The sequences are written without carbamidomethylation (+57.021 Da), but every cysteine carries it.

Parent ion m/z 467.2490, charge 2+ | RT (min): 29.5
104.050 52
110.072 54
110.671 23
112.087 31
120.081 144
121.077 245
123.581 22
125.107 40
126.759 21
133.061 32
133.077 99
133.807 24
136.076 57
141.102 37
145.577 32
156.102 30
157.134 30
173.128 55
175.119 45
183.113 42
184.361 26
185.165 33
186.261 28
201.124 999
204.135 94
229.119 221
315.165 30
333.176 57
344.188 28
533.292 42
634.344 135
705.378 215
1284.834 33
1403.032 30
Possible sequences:
- DLATSIEGK 0.99
Molecular formula: C39H68N10O16 | Calculated monoisotopic mass: 932.4815 Da | Error: +2.1 ppm | Bond coverage: 5 of 8 | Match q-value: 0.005 | Protein's organism: Oryza sativa | Measured neutral mass: 932.483 Da
Assigned peaks:
| m/z | ion |
|---|---|
| 204.135 | y2 |
| 333.176 | y3 |
| 533.292 | y5 |
| 634.344 | y6 |
| 705.378 | y7 |
| 229.119 | b2 |
| 315.165 | y3-H2O |
| 344.188 | y7-H2O 2+ |
| 201.124 | a2 |

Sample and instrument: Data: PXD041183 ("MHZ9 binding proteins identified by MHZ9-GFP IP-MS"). This sample is of Oryza sativa origin. Recorded for this sample: material: etiolated seedlings; treatment: ethylene; dose: 10 μL/L; time: 8 h ethylene, 2-day-old seedlings; extract: GFP-Trap immunoprecipitation. The peptides result from digestion with trypsin. Spectra were acquired on Q Exactive.